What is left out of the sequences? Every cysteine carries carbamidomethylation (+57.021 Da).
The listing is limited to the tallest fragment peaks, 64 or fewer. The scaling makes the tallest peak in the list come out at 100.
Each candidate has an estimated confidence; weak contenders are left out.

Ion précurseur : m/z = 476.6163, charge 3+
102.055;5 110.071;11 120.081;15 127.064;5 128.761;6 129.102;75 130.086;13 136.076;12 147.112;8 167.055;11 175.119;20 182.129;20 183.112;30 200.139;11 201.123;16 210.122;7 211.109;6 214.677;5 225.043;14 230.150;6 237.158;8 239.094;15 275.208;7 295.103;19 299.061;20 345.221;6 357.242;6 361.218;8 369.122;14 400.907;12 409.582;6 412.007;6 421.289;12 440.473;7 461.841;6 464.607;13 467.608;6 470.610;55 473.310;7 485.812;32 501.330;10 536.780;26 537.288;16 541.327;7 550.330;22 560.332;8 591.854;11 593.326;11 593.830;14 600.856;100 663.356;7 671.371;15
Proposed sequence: QVTEEKLVAVRR
Posterior probability: 0.99
Modified residues: none
Formula: C61H110N20O19
Matched intensity: 39%
Bonds covered: 7 of 11
Measured neutral mass: 1426.827 Da
Stretches of unproven order: Q1-V2, L7-V8, A9-R11
Assignments:
175.119 → y1
501.330 → y4
357.242 → y6 2+
421.289 → y7 2+
485.812 → y8 2+
550.330 → y9 2+
600.856 → y10 2+
400.907 → y10 3+
541.327 → y9-H2O 2+
591.854 → y10-H2O 2+
210.122 → b2-H2O
211.109 → b2-NH3
200.139 → a2
470.610 → parent-H2O 3+
102.055 → immonium E

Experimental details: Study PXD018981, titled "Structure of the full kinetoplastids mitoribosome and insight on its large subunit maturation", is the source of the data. Organisms in this study: Leishmania tarentolae and Trypanosoma cruzi cruzi. Protease: trypsin. Instrument of acquisition: Q Exactive.